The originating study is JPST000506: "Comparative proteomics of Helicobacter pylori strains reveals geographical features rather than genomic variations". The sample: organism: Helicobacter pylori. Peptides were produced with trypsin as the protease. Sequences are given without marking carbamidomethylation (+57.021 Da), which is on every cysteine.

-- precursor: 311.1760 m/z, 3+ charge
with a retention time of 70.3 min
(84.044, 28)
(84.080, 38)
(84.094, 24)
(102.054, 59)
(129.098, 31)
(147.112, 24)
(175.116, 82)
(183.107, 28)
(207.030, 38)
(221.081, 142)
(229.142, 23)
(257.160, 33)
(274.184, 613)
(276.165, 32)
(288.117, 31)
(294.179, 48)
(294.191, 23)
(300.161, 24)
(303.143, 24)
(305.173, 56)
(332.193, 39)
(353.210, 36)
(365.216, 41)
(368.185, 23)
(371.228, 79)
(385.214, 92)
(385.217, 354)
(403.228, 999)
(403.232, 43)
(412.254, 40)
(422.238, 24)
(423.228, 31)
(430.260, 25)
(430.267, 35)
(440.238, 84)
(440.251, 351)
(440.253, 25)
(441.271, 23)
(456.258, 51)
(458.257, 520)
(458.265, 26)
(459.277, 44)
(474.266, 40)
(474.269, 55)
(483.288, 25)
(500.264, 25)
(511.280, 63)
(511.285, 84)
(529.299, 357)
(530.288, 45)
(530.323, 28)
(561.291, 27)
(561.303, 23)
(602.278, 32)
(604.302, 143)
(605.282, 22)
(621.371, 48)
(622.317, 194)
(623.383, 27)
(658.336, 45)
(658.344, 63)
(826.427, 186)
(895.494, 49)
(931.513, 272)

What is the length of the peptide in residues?
The peptide has 8 residues.

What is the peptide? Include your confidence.
KIESAEVR (98%)

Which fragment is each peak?
Imm-E-H2O 84.044, Imm-K-NH3 84.080, Imm-E 102.054, y(1)+ 175.116, y(2)-NH3+ 257.160, y(2)+ 274.184, internal ESA 288.117, prec-H2O+++ 305.173, b(3)+ 371.228, y(3)-H2O+ 385.217, y(3)+ 403.228, a(4)+ 430.267, b(4)-H2O+ 440.251, y(4)-H2O+ 456.258, b(4)+ 458.265, y(4)+ 474.266, b(5)-H2O+ 511.285, b(5)+ 529.299, y(5)+ 561.303, b(6)+ 658.344, prec+ 931.513